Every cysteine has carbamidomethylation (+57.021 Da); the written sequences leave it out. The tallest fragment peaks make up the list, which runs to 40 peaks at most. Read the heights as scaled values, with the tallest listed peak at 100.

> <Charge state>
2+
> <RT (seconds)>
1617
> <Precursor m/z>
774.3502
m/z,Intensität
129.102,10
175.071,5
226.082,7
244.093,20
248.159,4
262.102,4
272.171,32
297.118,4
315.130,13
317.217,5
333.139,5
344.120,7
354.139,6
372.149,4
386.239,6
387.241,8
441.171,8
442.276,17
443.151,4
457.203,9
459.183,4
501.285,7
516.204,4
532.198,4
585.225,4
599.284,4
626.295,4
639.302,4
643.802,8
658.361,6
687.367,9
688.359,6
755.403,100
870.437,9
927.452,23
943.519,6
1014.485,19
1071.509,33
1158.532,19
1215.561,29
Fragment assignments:
m/z 175.071: b2
m/z 244.093: b3-H2O
m/z 262.102: b3
m/z 272.171: y2
m/z 315.130: b4-H2O
m/z 333.139: b4
m/z 372.149: b5-H2O
m/z 442.276: y4
m/z 459.183: b6-H2O
m/z 516.204: b7-H2O
m/z 599.284: y13-H2O^2
m/z 643.802: y14^2
m/z 658.361: y6
m/z 755.403: y7
m/z 870.437: y8
m/z 927.452: y9
m/z 1014.485: y10
m/z 1071.509: y11
m/z 1158.532: y12
m/z 1215.561: y13
Sequence: SSSAGSGSGDPSEGLPR
Match confidence: secure, 99%
Modified residues: none
Elemental formula: C60H98N20O28
Mass error: -0.1 ppm
Explained intensity: 75%
Bonds covered: 12 of 16
Source protein: DDB1- and CUL4-associated factor 11 (DCAF11, Q8TEB1)
Location: 6-22
Organism: Homo sapiens
Measured neutral mass: 1546.686 Da

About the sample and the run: Species of origin: Homo sapiens. MS2 fragmentation method: HCD.